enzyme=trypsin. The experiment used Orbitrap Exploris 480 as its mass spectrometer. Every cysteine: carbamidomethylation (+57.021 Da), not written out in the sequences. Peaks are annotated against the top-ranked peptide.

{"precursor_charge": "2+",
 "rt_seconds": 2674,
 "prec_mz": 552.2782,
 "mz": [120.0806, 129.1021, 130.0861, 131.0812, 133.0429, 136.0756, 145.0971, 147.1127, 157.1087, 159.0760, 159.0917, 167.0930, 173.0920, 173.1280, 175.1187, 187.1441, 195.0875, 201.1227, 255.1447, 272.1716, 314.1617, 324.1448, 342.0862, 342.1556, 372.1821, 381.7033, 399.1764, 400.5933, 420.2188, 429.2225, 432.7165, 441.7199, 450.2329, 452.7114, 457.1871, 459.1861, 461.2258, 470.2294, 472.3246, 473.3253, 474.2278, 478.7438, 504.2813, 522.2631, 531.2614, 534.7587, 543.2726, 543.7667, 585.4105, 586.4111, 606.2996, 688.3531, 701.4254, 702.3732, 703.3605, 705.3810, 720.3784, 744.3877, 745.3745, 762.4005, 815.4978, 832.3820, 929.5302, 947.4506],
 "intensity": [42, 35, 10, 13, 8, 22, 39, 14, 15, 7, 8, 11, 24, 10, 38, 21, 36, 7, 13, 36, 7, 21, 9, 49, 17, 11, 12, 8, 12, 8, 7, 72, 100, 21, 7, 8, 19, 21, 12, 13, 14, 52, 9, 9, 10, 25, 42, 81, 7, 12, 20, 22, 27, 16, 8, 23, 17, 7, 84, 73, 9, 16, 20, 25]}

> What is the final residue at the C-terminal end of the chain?
It is arginine (R).

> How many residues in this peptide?
Length: 10 residues.

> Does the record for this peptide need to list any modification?
Modifications to report: none.

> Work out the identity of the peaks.
175.1187 is y1+ +R, 272.1716 is y2+ +P, 705.3810 is y6+, 762.4005 is y7+ +G, 381.7033 is y7++, 450.2329 is y8++ +H, 478.7438 is y9++ +G, 342.1556 is b3+ +FGH, 399.1764 is b4+ +G, 832.3820 is b8+, 157.1087 is y1-H2O+, 255.1447 is y2-NH3+, 688.3531 is y6-NH3+, 745.3745 is y7-NH3+, 441.7199 is y8-NH3++, 470.2294 is y9-NH3++, 324.1448 is b3-H2O+, 314.1617 is a3+, 543.2726 is prec-H2O++, 543.7667 is prec-NH3++, 167.0930 is internal-GH-CO, 195.0875 is internal-GH, 120.0806 is immonium F, 136.0756 is immonium Y

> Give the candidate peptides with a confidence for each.
FGHGGGYRPR (confidence 99%)

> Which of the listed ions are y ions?
y1, y2, y6, y7, y8 and y9.